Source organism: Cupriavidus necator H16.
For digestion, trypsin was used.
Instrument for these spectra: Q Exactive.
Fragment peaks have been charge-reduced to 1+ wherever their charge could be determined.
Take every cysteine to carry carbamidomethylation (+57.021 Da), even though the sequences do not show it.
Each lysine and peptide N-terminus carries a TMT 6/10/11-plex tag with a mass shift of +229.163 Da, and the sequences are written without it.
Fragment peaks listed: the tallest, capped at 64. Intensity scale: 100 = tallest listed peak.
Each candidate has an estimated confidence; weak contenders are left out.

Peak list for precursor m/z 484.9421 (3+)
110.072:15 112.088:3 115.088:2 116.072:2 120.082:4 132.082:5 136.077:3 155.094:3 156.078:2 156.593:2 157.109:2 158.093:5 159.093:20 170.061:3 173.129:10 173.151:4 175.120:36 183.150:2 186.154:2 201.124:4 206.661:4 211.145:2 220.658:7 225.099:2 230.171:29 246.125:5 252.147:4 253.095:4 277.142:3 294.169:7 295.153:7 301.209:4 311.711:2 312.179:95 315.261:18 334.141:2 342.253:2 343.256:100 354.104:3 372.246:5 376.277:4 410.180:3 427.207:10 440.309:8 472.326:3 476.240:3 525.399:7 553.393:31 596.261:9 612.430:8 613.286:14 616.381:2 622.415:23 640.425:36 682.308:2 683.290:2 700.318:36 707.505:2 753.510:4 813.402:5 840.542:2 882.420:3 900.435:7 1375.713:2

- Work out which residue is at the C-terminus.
  Arginine, R.

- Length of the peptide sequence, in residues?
  10 residues long.

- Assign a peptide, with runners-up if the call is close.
  LPLSLSWDHR, 0.99

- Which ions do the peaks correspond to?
  343.256 [b1], 312.179 [y2], 640.425 [b4], 175.120 [y1], 700.318 [y5], 553.393 [b3], 230.171 [cleaved tag], 622.415 [b4-H2O], 159.093 [imm(W)], 315.261 [a1], 110.072 [imm(H)], 613.286 [y4], 427.207 [y3], 173.129 [int LS-CO], 596.261 [y4-NH3], 440.309 [b2], 612.430 [a4], 900.435 [y7], 295.153 [y2-NH3], 525.399 [a3], 294.169 [y2-H2O], 813.402 [y6], 158.093 [y1-NH3], 253.095 [int DH], 753.510 [b5], 201.124 [int LS], 112.088 [imm(R-NH3)], 410.180 [y3-NH3], 882.420 [y7-H2O], 157.109 [y1-H2O], 156.593 [y2^2+], 183.150 [int PL-CO], 682.308 [y5-H2O], 683.290 [y5-NH3], 840.542 [b6], 211.145 [int PL], 225.099 [int DH-CO]

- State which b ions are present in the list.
  b1, b2, b3, b4, b5 and b6.

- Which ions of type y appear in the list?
  y1, y2, y3, y4, y5, y6 and y7.

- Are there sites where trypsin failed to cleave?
  None present.

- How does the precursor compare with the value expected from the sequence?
  A theoretical m/z of 484.9435 puts the error at -3.0 ppm.